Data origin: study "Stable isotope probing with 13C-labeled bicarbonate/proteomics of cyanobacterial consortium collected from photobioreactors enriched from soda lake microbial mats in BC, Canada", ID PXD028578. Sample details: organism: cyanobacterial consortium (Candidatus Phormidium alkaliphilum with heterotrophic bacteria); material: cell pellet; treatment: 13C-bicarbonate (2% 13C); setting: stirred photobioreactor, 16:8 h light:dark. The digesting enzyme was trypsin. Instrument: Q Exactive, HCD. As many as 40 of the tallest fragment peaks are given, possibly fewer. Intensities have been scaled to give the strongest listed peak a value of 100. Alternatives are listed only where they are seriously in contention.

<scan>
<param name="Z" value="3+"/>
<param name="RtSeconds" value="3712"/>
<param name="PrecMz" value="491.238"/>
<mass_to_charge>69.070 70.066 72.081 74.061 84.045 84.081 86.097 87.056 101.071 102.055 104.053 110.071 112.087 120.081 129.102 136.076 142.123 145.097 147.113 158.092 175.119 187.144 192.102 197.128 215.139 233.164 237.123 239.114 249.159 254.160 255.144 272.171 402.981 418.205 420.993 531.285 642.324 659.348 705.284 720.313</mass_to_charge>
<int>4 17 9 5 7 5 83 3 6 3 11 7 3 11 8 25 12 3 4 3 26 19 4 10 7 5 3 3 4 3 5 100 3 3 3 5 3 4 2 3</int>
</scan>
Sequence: HTIENSMQLQDR, 90%
Modified residues: none; Chemical formula: C59H98N20O22S; Calculated monoisotopic mass: 1470.6885 Da; Explained intensity: 39%; Order not fixed by the main ion series: H1-T2, I3-M7, Q10-D11
Ions assigned: 74.06 is immonium T | 84.05 is immonium E-H2O | 86.10 is immonium L/I | 87.06 is immonium N | 101.07 is immonium Q | 102.06 is immonium E | 104.05 is immonium M | 110.07 is immonium H | 112.09 is immonium R-NH3 | 158.09 is y_1-NH3+ | 175.12 is y_1+ | 239.11 is b_2+ | 418.21 is y_3+ | 531.29 is y_4+ | 642.32 is y_5-NH3+ | 659.35 is y_5+